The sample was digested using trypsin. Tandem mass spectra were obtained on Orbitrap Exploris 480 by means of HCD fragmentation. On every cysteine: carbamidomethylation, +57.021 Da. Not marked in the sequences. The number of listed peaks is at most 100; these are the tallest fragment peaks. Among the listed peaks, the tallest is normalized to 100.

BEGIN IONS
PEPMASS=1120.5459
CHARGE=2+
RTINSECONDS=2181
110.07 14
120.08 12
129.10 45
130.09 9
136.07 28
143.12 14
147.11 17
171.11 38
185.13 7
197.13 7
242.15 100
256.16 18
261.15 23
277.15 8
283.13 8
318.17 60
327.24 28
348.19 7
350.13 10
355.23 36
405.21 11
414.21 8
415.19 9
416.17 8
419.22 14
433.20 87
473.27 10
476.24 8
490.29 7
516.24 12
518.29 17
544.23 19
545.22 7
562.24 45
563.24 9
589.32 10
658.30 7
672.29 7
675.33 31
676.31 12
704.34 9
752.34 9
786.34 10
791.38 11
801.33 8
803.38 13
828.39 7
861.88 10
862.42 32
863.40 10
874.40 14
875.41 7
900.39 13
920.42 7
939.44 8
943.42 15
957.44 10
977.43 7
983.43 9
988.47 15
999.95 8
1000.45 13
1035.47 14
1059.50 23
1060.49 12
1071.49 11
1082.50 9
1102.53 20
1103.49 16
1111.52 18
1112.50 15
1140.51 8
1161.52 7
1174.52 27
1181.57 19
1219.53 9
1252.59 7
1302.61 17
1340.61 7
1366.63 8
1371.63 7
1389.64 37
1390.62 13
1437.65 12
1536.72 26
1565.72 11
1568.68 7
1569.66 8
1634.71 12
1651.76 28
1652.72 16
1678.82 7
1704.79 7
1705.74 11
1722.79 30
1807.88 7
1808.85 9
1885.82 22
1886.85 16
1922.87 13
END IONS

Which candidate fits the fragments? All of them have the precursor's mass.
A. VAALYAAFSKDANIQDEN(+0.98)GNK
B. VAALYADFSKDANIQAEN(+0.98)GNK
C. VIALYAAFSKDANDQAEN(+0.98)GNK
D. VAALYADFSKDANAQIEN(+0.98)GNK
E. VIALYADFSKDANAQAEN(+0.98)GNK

D

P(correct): 0.99
Ions assigned: 120.08: Imm-F, 129.10: y1-H2O, 130.09: y1-NH3, 136.07: Imm-Y, 143.12: a2, 147.11: y1, 171.11: b2, 185.13: internal AL, 242.15: b3, 256.16: internal AAL, 261.15: y2, 277.15: internal LY, 318.17: y3, 327.24: a4, 348.19: internal ALY, 350.13: internal YAD, 355.23: b4, 416.17: y4-NH3, 433.20: y4, 518.29: b5, 544.23: y5-H2O, 545.22: y5-NH3, 562.24: y5, 589.32: b6, 658.30: y6-NH3, 675.33: y6, 704.34: b7, 786.34: y7-NH3, 803.38: y7, 861.88: y16++, 943.42: y17++, 988.47: y9, 999.95: y18++, 1000.45: y18++ iso1, 1035.47: y19++, 1059.50: y10, 1111.52: precursor-H2O++, 1174.52: y11, 1181.57: b11, 1252.59: b12, 1302.61: y12, 1366.63: b13, 1371.63: y13-H2O, 1389.64: y13, 1536.72: y14, 1565.72: b15, 1634.71: y15-NH3, 1651.76: y15, 1678.82: b16, 1704.79: y16-H2O, 1705.74: y16-NH3, 1722.79: y16, 1807.88: b17, 1885.82: y17, 1922.87: b18